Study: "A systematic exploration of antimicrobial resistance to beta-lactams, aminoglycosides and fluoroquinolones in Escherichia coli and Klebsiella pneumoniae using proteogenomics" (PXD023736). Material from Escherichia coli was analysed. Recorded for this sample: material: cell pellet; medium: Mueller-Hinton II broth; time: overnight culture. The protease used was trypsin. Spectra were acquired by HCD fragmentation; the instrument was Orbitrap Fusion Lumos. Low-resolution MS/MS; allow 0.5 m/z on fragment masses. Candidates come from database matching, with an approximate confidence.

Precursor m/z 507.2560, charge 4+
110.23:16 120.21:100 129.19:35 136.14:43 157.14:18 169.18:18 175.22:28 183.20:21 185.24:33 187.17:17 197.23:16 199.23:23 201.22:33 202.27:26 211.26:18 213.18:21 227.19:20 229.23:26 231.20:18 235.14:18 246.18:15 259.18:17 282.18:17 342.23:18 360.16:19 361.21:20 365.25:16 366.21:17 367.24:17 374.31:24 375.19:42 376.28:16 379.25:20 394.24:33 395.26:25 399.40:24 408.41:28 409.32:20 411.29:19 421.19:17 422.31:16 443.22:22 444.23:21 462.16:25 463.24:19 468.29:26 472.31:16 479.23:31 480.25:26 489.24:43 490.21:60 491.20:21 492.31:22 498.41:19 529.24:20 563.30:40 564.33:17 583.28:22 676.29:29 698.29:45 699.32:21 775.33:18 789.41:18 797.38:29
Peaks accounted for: {"y1 +R": 175.22, "y3 +HV": 411.29, "y4 +G": 468.29, "y5 +D": 583.28, "y6 +D": 698.29, "y7 +V": 797.38, "y7(2+)": 399.40, "b4": 529.24, "b5 +F": 676.29, "b6 +V": 775.33, "y1-H2O": 157.14, "y3-NH3": 394.24, "a2": 235.14, "imm. H": 110.23, "imm. F": 120.21, "y6+i": 699.32}
ID: FDEHFVLDILVDDGHVR (confidence 0.99)
Modifications: none; Formula: C92H136N24O28; Calculated monoisotopic mass: 2024.9956 Da; Explained intensity: 29%; Bond coverage: 9 of 16; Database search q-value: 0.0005; Measured neutral mass: 2024.995 Da